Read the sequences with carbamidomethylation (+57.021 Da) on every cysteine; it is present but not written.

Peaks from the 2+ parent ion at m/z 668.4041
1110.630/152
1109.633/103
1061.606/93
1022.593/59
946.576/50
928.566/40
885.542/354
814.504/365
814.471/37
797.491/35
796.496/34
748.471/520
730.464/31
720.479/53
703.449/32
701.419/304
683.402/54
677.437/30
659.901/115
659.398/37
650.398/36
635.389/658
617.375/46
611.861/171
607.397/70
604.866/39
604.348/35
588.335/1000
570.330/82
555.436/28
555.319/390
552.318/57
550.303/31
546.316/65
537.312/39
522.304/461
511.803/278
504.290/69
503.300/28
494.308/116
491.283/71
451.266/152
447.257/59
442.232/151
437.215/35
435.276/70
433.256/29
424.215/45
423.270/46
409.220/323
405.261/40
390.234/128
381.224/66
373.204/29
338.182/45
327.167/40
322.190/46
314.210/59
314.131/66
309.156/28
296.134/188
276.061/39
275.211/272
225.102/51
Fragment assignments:
- y2, 275.211
- int(SHA), 296.134
- b3, 314.210
- int(HAI), 322.190
- int(LSH), 338.182
- y3-17, 373.204
- y3, 390.234
- int(LSHA), 409.220
- b8^2+, 423.270
- b4-18, 433.256
- int(PTDK), 442.232
- b4, 451.266
- y4, 491.283
- a5, 494.308
- b5-18, 504.290
- y9^2+, 511.803
- b5, 522.304
- y10-18^2+, 546.316
- y10^2+, 555.319
- y5-18, 570.330
- y5, 588.335
- a6, 607.397
- y11^2+, 611.861
- b6-18, 617.375
- b6, 635.389
- parent-18^2+, 659.398
- y6-18, 683.402
- y6, 701.419
- a7, 720.479
- b7-18, 730.464
- b7, 748.471
- y7-18, 796.496
- y7, 814.504
- y8, 885.542
- b9-18, 928.566
- b9, 946.576
- y9, 1022.593
- b10, 1061.606
- y10, 1109.633
Ranking: {"LLSHAIIPTDKK": 0.99}
Modified residues: none
Elemental formula: C61H106N16O17
Explained intensity: 85%
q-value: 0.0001
Order taken from the database: none

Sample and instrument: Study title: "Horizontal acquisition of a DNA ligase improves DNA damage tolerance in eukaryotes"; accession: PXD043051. Sample species: Adineta vaga. Proteins were subjected to digestion with trypsin. Instrument for these spectra: timsTOF Pro.